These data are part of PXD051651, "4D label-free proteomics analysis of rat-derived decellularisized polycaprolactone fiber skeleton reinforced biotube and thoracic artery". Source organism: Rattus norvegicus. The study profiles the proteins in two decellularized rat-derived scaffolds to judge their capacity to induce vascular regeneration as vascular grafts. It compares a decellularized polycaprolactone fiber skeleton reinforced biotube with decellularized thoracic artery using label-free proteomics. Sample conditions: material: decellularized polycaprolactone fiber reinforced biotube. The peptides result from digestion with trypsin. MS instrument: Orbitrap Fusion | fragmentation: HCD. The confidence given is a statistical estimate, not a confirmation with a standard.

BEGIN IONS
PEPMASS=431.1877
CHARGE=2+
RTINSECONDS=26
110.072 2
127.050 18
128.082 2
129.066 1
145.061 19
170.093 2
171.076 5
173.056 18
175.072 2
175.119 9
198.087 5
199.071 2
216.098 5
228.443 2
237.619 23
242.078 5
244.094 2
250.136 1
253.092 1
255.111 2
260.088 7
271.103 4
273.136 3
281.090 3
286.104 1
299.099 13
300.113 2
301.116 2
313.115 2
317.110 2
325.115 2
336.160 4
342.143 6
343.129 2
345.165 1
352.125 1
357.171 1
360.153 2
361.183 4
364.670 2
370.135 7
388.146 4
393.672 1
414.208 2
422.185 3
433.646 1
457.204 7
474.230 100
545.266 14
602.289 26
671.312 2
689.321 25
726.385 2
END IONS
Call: GDSGAP(ox)GER (90%)
Molecular formula: C32H52N12O16; Theoretical neutral mass: 860.3624 Da; Precursor error: -1.8 ppm; Intensity explained: 82%; Backbone bonds with an ion: 6 of 8; Protein match: Collagen alpha-1(III) chain (Col3a1, P13941); Location: 674-682; Taxon: Rattus norvegicus; Neutral mass: 860.361 Da
Peak labels: internal GA at 129.066; a2 at 145.061; internal P(ox)G at 171.076; b2 at 173.056; y1 at 175.119; internal SGA-H2O at 198.087; internal SGA at 216.098; y4++ at 237.619; b3-H2O at 242.078; b3 at 260.088; y5++ at 273.136; b4-H2O at 299.099; b4 at 317.110; y7-H2O++ at 336.160; y7++ at 345.165; a5 at 360.153; y3 at 361.183; b5-H2O at 370.135; b5 at 388.146; y8-H2O++ at 393.672; prec-H2O++ at 422.185; y4-NH3 at 457.204; y4 at 474.230; y5 at 545.266; y6 at 602.289; y7-H2O at 671.312; y7 at 689.321